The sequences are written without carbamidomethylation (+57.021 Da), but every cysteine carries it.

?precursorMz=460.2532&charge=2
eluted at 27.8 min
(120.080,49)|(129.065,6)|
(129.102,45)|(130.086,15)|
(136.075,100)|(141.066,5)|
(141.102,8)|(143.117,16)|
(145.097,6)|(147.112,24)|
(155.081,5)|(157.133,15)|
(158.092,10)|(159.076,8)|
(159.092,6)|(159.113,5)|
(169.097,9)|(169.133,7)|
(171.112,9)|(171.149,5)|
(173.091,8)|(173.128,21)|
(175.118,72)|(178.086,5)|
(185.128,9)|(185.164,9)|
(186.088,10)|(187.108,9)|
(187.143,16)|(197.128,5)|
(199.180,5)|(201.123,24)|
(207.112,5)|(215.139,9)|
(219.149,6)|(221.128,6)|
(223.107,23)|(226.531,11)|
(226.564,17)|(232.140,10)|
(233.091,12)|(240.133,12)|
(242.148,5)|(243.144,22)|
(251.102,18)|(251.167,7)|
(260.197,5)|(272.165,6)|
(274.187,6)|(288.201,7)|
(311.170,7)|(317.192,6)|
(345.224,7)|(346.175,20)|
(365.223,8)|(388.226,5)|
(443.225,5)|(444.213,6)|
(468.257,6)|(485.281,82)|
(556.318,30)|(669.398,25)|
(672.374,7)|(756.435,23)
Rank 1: YSLAPAAAR (prob. 0.99)
Modified residues: none
Error: -0.5 ppm
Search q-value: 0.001
Neutral mass: 918.492 Da
Assignments:
(120.080,49) unassigned|(129.065,6) unassigned|
(129.102,45) unassigned|(130.086,15) unassigned|
(136.075,100) imm Y|(141.066,5) unassigned|
(141.102,8) internal-AP-CO|(143.117,16) unassigned|
(145.097,6) unassigned|(147.112,24) unassigned|
(155.081,5) unassigned|(157.133,15) internal-LA-CO|
(158.092,10) y1-NH3|(159.076,8) unassigned|
(159.092,6) unassigned|(159.113,5) unassigned|
(169.097,9) internal-AP|(169.133,7) unassigned|
(171.112,9) unassigned|(171.149,5) unassigned|
(173.091,8) unassigned|(173.128,21) internal-SL-CO|
(175.118,72) y1|(178.086,5) unassigned|
(185.128,9) internal-LA|(185.164,9) unassigned|
(186.088,10) unassigned|(187.108,9) unassigned|
(187.143,16) unassigned|(197.128,5) unassigned|
(199.180,5) unassigned|(201.123,24) internal-SL|
(207.112,5) unassigned|(215.139,9) unassigned|
(219.149,6) unassigned|(221.128,6) unassigned|
(223.107,23) a2|(226.531,11) unassigned|
(226.564,17) unassigned|(232.140,10) unassigned|
(233.091,12) b2-H2O|(240.133,12) internal-APA|
(242.148,5) unassigned|(243.144,22) y5(2+)|
(251.102,18) b2|(251.167,7) unassigned|
(260.197,5) unassigned|(272.165,6) unassigned|
(274.187,6) unassigned|(288.201,7) unassigned|
(311.170,7) internal-APAA|(317.192,6) y3|
(345.224,7) unassigned|(346.175,20) b3-H2O|
(365.223,8) unassigned|(388.226,5) y4|
(443.225,5) unassigned|(444.213,6) unassigned|
(468.257,6) y5-NH3|(485.281,82) y5|
(556.318,30) y6|(669.398,25) y7|
(672.374,7) unassigned|(756.435,23) y8

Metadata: Experimental condition: material: tomb wall material. The digestion used trypsin. Spectra were acquired on Orbitrap Exploris 480.